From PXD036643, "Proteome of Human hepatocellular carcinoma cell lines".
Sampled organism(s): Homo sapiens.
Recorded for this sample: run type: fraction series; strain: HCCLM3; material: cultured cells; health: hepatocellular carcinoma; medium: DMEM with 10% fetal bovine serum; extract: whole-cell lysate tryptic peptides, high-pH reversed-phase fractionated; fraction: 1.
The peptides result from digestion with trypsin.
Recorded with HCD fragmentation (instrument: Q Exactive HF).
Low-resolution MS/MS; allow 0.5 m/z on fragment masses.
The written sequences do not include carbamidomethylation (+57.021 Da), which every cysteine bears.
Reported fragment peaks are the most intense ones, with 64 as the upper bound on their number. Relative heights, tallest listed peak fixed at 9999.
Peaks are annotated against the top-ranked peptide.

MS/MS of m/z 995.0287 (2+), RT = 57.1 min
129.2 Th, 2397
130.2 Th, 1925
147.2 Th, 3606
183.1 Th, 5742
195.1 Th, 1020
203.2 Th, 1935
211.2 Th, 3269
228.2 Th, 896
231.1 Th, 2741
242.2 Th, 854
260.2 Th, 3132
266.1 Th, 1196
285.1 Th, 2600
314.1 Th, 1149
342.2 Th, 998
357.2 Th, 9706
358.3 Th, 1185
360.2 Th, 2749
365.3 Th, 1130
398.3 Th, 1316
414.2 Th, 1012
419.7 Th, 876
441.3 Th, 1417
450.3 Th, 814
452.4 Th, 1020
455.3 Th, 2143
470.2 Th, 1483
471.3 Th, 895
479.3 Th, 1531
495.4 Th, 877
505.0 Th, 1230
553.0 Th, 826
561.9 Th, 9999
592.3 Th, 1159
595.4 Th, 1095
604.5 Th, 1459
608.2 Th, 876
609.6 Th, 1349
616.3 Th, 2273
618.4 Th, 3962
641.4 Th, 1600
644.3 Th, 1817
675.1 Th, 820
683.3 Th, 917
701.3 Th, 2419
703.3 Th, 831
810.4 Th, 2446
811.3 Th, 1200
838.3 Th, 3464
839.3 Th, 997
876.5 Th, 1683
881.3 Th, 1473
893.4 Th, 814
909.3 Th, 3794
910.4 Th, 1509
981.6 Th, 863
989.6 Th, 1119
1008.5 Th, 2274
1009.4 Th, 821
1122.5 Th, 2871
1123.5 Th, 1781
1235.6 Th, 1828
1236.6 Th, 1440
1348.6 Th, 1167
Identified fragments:
y1-H2O 129.2
y1 147.2
a2 203.2
b2 231.1
y2-H2O 242.2
y2 260.2
b3-H2O 342.2
y3 357.2
y3 iso1 358.3
b3 360.2
y4-H2O 452.4
a4 479.3
b10++ 561.9
a5 616.3
b11++ 618.4
y6 641.4
b5 644.3
b6-H2O 683.3
b6 701.3
a7 810.4
b7 838.3
b7 iso1 839.3
a8 881.3
b8 909.3
b8 iso1 910.4
y9 981.6
b9 1008.5
b9 iso1 1009.4
b10 1122.5
b10 iso1 1123.5
b11 1235.6
b11 iso1 1236.6
b12 1348.6
Candidate peptides:
1. TEEFHGHAVNLLGNLPLK (prob. 0.99)
Mods: none
Formula: C90H141N25O26
Error: -2.6 ppm
Matched intensity: 65%
Backbone bonds with an ion: 13 of 17
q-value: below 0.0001
From protein: Chaperone Ric-8A (RIC8A, Q9NPQ8)
Position in protein: 268-285
Taxon: Homo sapiens
Neutral mass: 1988.043 Da
Residues whose order the peaks leave open: T1-E2, F4-H5, G13-L15